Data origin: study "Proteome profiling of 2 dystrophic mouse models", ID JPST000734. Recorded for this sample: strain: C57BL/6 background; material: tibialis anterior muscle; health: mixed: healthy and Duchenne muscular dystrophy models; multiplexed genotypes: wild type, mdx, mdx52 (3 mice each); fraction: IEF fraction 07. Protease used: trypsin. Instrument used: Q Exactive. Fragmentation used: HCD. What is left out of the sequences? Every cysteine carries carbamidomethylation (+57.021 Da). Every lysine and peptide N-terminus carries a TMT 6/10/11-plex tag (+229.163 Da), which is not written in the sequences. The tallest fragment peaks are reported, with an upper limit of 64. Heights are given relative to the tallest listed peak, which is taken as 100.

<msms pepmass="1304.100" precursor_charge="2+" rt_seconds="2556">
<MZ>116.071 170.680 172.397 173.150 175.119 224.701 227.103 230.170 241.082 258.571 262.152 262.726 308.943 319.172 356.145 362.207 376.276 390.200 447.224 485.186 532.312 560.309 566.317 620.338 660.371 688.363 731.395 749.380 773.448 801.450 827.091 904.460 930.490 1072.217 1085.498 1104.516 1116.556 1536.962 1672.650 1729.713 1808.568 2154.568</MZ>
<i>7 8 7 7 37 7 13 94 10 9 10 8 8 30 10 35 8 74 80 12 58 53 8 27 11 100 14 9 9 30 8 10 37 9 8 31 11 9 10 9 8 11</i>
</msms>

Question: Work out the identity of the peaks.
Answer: y1+ 175.119 | int EP 227.103 | whole tag 230.170 | y2+ 262.152 | y3+ 319.172 | int EEP 356.145 | a1+ 362.207 | b1+ 390.200 | b2+ 447.224 | int EEEP 485.186 | a3+ 532.312 | b3+ 560.309 | y6+ 620.338 | a4+ 660.371 | b4+ 688.363 | y7+ 749.380 | b5+ 801.450 | b6+ 930.490 | y10+ 1104.516 | b8+ 1116.556

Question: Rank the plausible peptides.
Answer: CGIQLEGEEEEPEEESTLGSR, probability 99%

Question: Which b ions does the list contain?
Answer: b1, b2, b3, b4, b5, b6 and b8.